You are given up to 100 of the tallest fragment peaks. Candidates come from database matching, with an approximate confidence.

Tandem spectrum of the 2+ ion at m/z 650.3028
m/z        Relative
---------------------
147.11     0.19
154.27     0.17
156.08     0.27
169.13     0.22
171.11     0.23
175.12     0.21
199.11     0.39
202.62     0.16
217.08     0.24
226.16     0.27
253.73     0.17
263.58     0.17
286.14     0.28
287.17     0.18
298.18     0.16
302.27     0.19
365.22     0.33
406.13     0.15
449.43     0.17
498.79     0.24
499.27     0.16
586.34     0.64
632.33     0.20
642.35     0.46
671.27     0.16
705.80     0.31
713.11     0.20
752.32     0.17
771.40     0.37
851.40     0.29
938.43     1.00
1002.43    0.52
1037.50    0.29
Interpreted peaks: a2 (171.11), y1 (175.12), b2 (199.11), b3 (298.18), y6 (752.32), y7-CH4SO (851.40), y8-CH4SO (938.43), y8 (1002.43), y9-CH4SO (1037.50)
Call: TPVSYQNTM[Oxidation]SR
Match confidence: highly likely
Mods: oxidation on M9
Formula: C53H86N16O20S
Precursor mass error: -1.1 ppm
Measured neutral mass: 1298.591 Da
Residues whose order the peaks leave open: T1-P2, S4-Y5, Q6-S10

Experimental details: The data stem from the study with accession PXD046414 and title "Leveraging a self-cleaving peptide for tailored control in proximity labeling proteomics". The sample was sourced from Homo sapiens. The sample: material: cells; extract: streptavidin pull-down of biotinylated proteins. Peptides were generated by digestion with trypsin. Instrument | Q Exactive HF. These are deconvoluted peaks, so an ion of higher charge, the precursor included, can appear at its 1+ m/z.